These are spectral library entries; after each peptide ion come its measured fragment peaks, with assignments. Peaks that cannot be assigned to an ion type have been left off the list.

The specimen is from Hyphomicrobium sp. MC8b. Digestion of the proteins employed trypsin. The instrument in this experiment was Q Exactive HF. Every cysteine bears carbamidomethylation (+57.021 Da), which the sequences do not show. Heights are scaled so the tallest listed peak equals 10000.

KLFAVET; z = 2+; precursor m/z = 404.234
72.081/4436 [imm V]
74.061/3604 [imm T]
84.045/2844 [imm E-H2O]
84.081/10000 [imm K-NH3]
86.097/1437 [imm L/I]
101.108/265 [a1]
102.055/6567 [y1-H2O]
120.066/9463 [y1]
120.080/1414 [imm F]
143.118/670 [internal AV-CO]
171.113/358 [internal AV]
191.118/212 [internal FA-CO]
214.192/359 [a2]
219.112/1237 [internal FA]
224.175/293 [b2-H2O]
229.119/292 [internal VE]
231.097/3442 [y2-H2O]
233.165/273 [internal LF-CO]
242.187/200 [b2]
261.159/1144 [internal LF]
318.181/361 [internal FAV]
332.198/1058 [internal LFA]
371.244/1096 [b3-H2O]
389.257/651 [b3]
432.298/357 [a4]
460.291/1591 [b4]
531.368/878 [a5]
559.358/693 [b5]
Reliability: confident, 98%

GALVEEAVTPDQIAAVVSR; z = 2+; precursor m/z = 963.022
175.119/1118 [y1]
185.165/416 [internal LV-CO]
201.123/345 [internal VT]
213.159/328 [internal LV]
229.118/564 [internal VE]
242.149/2649 [b3]
259.093/265 [internal EE]
262.151/551 [y2]
312.119/308 [internal EEA-H2O]
313.187/284 [internal QIA]
313.224/499 [a4]
330.129/652 [internal EEA]
341.145/490 [internal PDQ]
341.217/585 [b4]
358.161/506 [internal VEE]
361.219/765 [y3]
429.195/421 [internal VEEA]
442.265/281 [a5]
452.246/274 [b5-H2O]
454.228/351 [internal PDQI]
460.289/354 [y4]
470.263/345 [b5]
525.269/256 [internal PDQIA]
531.328/428 [y5]
596.304/413 [internal PDQIAA]
599.299/325 [b6]
602.361/698 [y6]
642.347/424 [a7]
652.333/296 [b7-H2O]
670.339/910 [b7]
715.450/393 [y7]
769.403/308 [b8]
843.503/3218 [y8]
958.533/341 [y9]
1055.583/10000 [y10]
1138.613/301 [y11-H2O]
1156.631/7529 [y11]
1255.700/4360 [y12]
1326.737/2671 [y13]
1437.768/360 [y14-H2O]
1438.752/267 [y14-NH3]
1455.781/1545 [y14]
1566.824/350 [y15-H2O]
1584.822/1814 [y15]
Reliability: confident, 99%

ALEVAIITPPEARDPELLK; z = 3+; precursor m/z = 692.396
143.118/387 [internal VA-CO]
147.113/3188 [y1]
157.133/8926 [a2]
171.112/2272 [internal VA]
185.128/10000 [b2]
197.129/503 [internal IT-H2O]
199.109/480 [internal TP]
199.180/1667 [internal II-CO]
201.123/2090 [internal EV-CO]
215.139/1622 [internal IT]
227.103/584 [internal PE]
227.176/1271 [internal II]
229.119/1545 [internal EV]
243.135/1224 [internal LE]
260.197/1519 [y2]
282.145/1219 [internal EVA-H2O]
284.196/1696 [internal VAI]
298.213/544 [internal AII]
300.155/1954 [internal EVA]
314.170/4336 [b3]
340.187/1488 [internal PEL]
373.281/736 [y3]
413.238/1180 [b4]
484.279/1246 [b5]
569.266/405 [internal PEARD]
584.321/692 [y10++]
599.377/4863 [y5]
632.847/4229 [y11++]
666.320/2617 [internal PPEARD]
683.371/1207 [y12++]
1070.593/482 [y9]
1167.631/3916 [y10]
1264.681/6167 [y11]
1365.723/2413 [y12]
Reliability: confident, 99%

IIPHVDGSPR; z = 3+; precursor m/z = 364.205
86.097/10000 [imm L/I]
110.071/3560 [imm H]
112.087/134 [imm R-NH3]
158.093/186 [y1-NH3]
175.119/497 [y1]
199.180/2307 [a2]
207.124/688 [internal PH-CO]
209.139/1663 [internal HV-CO]
235.119/3799 [internal PH]
237.134/932 [internal HV]
255.145/1620 [y2-NH3]
272.172/340 [y2]
384.193/1414 [y7++]
398.216/418 [y4-H2O]
416.225/3157 [y4]
432.720/297 [y8++]
514.223/123 [y5-NH3]
531.251/2155 [y5]
630.321/2764 [y6]
767.378/544 [y7]
Reliability: confident, 99%